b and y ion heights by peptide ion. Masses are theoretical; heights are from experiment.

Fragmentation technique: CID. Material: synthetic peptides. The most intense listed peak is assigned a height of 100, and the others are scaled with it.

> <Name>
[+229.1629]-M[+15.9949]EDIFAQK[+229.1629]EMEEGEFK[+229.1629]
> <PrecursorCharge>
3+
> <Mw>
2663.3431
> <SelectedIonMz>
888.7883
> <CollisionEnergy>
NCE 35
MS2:
(523.3442 33) (y2)
(709.4082 33) (y4)
(838.4508 50) (y5)
(856.9501 33) (y10²⁺)
(966.0029 17) (y12²⁺)
(978.4784 17) (b12²⁺)
(1022.5449 100) (y13²⁺)
(1071.5104 17) (b14²⁺)
(1080.5233 17) (b7)
(1098.5339 17) (y7)
(1145.0446 17) (b15²⁺)
$$$$

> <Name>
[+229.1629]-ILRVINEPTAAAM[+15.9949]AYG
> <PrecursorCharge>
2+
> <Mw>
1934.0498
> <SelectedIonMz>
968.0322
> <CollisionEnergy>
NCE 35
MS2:
(456.3383 2) (b2)
(612.4395 4) (b3)
(633.3926 4) (b9²⁺)
(668.9111 11) (b10²⁺)
(704.4297 44) (b11²⁺)
(711.5079 4) (b4)
(739.9482 78) (b12²⁺)
(796.9087 4) (y15²⁺)
(813.4659 56) (b13²⁺)
(824.5919 13) (b5)
(848.9845 100) (b14²⁺)
(868.3869 16) (y9)
(930.5162 56) (b15²⁺)
(938.6348 13) (b6)
(1067.6775 49) (b7)
(1265.7778 7) (b9)
(1336.8149 16) (b10)
(1407.8522 18) (b11)
(1478.8893 16) (b12)
(1479.7261 11) (y14)
(1592.8101 2) (y15)
$$$$

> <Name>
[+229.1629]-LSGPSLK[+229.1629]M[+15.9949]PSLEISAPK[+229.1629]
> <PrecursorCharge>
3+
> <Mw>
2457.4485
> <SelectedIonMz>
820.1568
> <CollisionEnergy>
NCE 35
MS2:
(376.2757 20) (y1)
(473.3285 100) (y2)
(571.3709 40) (b7²⁺)
(631.3976 60) (y4)
(644.8886 40) (b8²⁺)
(744.4817 40) (y5)
(793.4730 60) (b11²⁺)
(857.9943 20) (b12²⁺)
(914.5364 40) (b13²⁺)
(958.0524 20) (b14²⁺)
(993.5709 40) (b15²⁺)
(1058.6080 20) (y16²⁺)
(1170.6931 20) (y9)
$$$$

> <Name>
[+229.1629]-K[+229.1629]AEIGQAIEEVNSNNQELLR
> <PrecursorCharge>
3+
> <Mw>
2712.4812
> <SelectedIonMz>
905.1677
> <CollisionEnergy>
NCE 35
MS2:
(288.2030 3) (y2)
(394.2575 13) (b3²⁺)
(401.2871 5) (y3)
(450.7996 7) (b4²⁺)
(479.3103 7) (b5²⁺)
(530.3297 9) (y4)
(543.3396 64) (b6²⁺)
(578.8582 72) (b7²⁺)
(587.4281 4) (b1)
(635.4002 51) (b8²⁺)
(658.3882 8) (y5)
(699.9215 81) (b9²⁺)
(764.4427 100) (b10²⁺)
(772.4312 12) (y6)
(787.5078 12) (b3)
(813.9770 57) (b11²⁺)
(814.9156 35) (y14²⁺)
(870.9985 45) (b12²⁺)
(886.4741 14) (y7)
(914.5145 4) (b13²⁺)
(957.6133 7) (b5)
(963.9976 2) (y17²⁺)
(971.5359 12) (b14²⁺)
(973.5061 35) (y8)
(1028.5189 11) (y18²⁺)
(1085.6719 9) (b6)
(1087.5491 70) (y9)
(1092.5867 12) (b16²⁺)
(1156.7090 22) (b7)
(1186.6174 27) (y10)
(1213.6500 20) (b18²⁺)
(1269.7931 22) (b8)
(1270.1920 18) (b19²⁺)
(1315.6600 21) (y11)
(1398.8357 4) (b9)
(1444.7026 24) (y12)
(1527.8783 3) (b10)
(1557.7867 7) (y13)
(1626.9467 2) (b11)
(1628.8239 3) (y14)
(1813.9039 1) (y16)
$$$$

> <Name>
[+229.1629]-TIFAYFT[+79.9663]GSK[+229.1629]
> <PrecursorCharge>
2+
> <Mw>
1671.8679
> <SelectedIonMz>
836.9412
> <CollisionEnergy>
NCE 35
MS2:
(331.2179 13) (b1)
(376.2757 21) (y1)
(444.3019 26) (b2)
(463.3078 7) (y2)
(506.2411 5) (y6²⁺)
(520.3292 100) (y3)
(591.3704 27) (b3)
(662.4075 38) (b4)
(671.8359 2) (y9²⁺)
(701.3433 5) (y4)
(825.4708 22) (b5)
(848.4117 3) (y5)
(972.5392 18) (b6)
(1011.4750 12) (y6)
(1082.5121 11) (y7)
(1210.5747 1) (b8)
(1229.5806 12) (y8)
(1297.6067 3) (b9)
(1342.6646 4) (y9)
$$$$

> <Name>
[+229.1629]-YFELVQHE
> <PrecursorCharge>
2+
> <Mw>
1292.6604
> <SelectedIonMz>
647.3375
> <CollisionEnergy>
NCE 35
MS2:
(285.1194 37) (y2)
(377.6901 2) (y6²⁺)
(393.2336 3) (b1)
(413.1779 6) (y3)
(451.2243 1) (y7²⁺)
(512.2463 6) (y4)
(540.3019 5) (b2)
(573.8109 37) (b7²⁺)
(625.3304 13) (y5)
(669.3445 16) (b3)
(754.3730 2) (y6)
(782.4286 33) (b4)
(881.4970 54) (b5)
(901.4414 2) (y7)
(1009.5556 100) (b6)
$$$$

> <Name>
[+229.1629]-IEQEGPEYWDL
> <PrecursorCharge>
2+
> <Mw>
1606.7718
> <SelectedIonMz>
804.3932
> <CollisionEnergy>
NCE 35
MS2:
(247.1288 2) (y2)
(343.2543 5) (b1)
(433.2082 22) (y3)
(472.2969 10) (b2)
(596.2715 17) (y4)
(600.3555 21) (b3)
(725.3141 10) (y5)
(729.3980 48) (b4)
(786.4195 51) (b5)
(822.3668 9) (y6)
(879.3883 18) (y7)
(883.4723 4) (b6)
(1008.4309 9) (y8)
(1012.5148 82) (b7)
(1136.4895 7) (y9)
(1175.5781 100) (b8)
(1265.5321 6) (y10)
(1361.6575 7) (b9)
(1476.6844 2) (b10)
$$$$

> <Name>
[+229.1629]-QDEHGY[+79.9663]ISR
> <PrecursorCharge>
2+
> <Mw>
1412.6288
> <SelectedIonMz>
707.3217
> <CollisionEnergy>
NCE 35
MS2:
(338.1467 2) (y5²⁺)
(358.2288 9) (b1)
(370.1823 2) (b4²⁺)
(375.2350 4) (y3)
(398.6930 2) (b5²⁺)
(473.2557 39) (b2)
(520.2078 15) (b6²⁺)
(528.7109 3) (y8²⁺)
(576.7499 10) (b7²⁺)
(602.2983 18) (b3)
(618.2647 5) (y4)
(620.2659 11) (b8²⁺)
(675.2862 100) (y5)
(739.3572 7) (b4)
(796.3787 3) (b5)
(812.3451 13) (y6)
(941.3877 12) (y7)
(1039.4083 5) (b6)
(1056.4147 6) (y8)
(1152.4924 4) (b7)
(1239.5244 5) (b8)
$$$$

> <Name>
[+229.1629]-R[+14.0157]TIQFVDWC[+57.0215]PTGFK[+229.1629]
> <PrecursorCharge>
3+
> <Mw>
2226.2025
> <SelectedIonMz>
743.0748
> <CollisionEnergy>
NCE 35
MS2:
(376.2757 9) (y1)
(389.7367 13) (y5²⁺)
(445.2765 4) (b5²⁺)
(469.7520 4) (y6²⁺)
(494.8107 6) (b6²⁺)
(523.3442 7) (y2)
(552.3242 100) (b7²⁺)
(562.7916 1) (y7²⁺)
(580.3656 16) (y3)
(614.4187 2) (b3)
(645.3638 16) (b8²⁺)
(681.4133 14) (y4)
(725.3792 89) (b9²⁺)
(778.4661 68) (y5)
(824.4294 8) (b11²⁺)
(852.9401 7) (b12²⁺)
(889.5457 3) (b5)
(926.4743 4) (b13²⁺)
(938.4967 9) (y6)
(988.6141 4) (b6)
(1103.6411 8) (b7)
(1124.5760 14) (y7)
(1239.6029 2) (y8)
(1289.7203 4) (b8)
(1449.7510 3) (b9)
$$$$

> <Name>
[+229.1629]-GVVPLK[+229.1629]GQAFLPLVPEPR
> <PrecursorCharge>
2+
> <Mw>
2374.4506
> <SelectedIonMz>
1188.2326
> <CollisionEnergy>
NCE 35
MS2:
(386.2601 15) (b2)
(485.3285 25) (b3)
(498.2671 22) (y4)
(582.3813 1) (b4)
(597.3355 5) (y5)
(654.9238 4) (b9²⁺)
(695.4653 5) (b5)
(710.4196 1) (y6)
(728.4580 11) (b10²⁺)
(785.0001 19) (b11²⁺)
(807.4723 51) (y7)
(833.5264 2) (b12²⁺)
(841.0035 5) (y13²⁺)
(890.0685 10) (b13²⁺)
(897.5456 1) (y14²⁺)
(920.5564 14) (y8)
(939.6027 11) (b14²⁺)
(946.0720 100) (y15²⁺)
(995.6062 24) (y16²⁺)
(1045.1404 8) (y17²⁺)
(1052.7233 45) (b6)
(1067.6248 14) (y9)
(1101.1768 4) (b17²⁺)
(1109.7446 19) (b7)
(1138.6619 16) (y10)
(1237.8032 11) (b8)
(1266.7205 4) (y11)
(1308.8403 11) (b9)
(1323.7419 42) (y12)
(1455.9088 23) (b10)
(1568.9928 49) (b11)
(1666.0457 1) (b12)
(1680.9999 9) (y13)
(1779.1296 10) (b13)
(1794.0839 2) (y14)
(1878.1981 25) (b14)
(1891.1367 53) (y15)
(1990.2051 9) (y16)
$$$$

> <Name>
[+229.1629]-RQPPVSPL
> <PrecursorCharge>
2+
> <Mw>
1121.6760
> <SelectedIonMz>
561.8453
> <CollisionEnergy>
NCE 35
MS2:
(229.1547 85) (y2)
(316.1867 27) (y3)
(354.7213 22) (b4²⁺)
(386.2713 34) (b1)
(404.2556 45) (b5²⁺)
(447.7716 92) (b6²⁺)
(496.2979 39) (b7²⁺)
(512.3079 8) (y5)
(514.3299 46) (b2)
(609.3607 100) (y6)
(611.3827 6) (b3)
(708.4354 3) (b4)
(737.4192 3) (y7)
(807.5038 51) (b5)
(894.5359 66) (b6)
$$$$

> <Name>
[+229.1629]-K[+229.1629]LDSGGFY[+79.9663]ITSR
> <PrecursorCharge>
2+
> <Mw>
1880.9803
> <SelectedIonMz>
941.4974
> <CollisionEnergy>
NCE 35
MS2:
(363.1987 2) (y3)
(476.2827 2) (y4)
(582.3448 2) (b7²⁺)
(587.4281 16) (b1)
(700.5121 7) (b2)
(703.8597 4) (b8²⁺)
(719.3124 2) (y5)
(760.4017 3) (b9²⁺)
(815.5391 100) (b3)
(854.4416 5) (b11²⁺)
(866.3808 3) (y6)
(902.5712 48) (b4)
(923.4023 16) (y7)
(959.5926 3) (b5)
(980.4237 6) (y8)
(1016.6141 2) (b6)
(1067.4558 73) (y9)
(1163.6825 2) (b7)
(1182.4827 7) (y10)
(1295.5668 8) (y11)
(1406.7122 2) (b8)
(1519.7963 2) (b9)
(1707.8759 2) (b11)
$$$$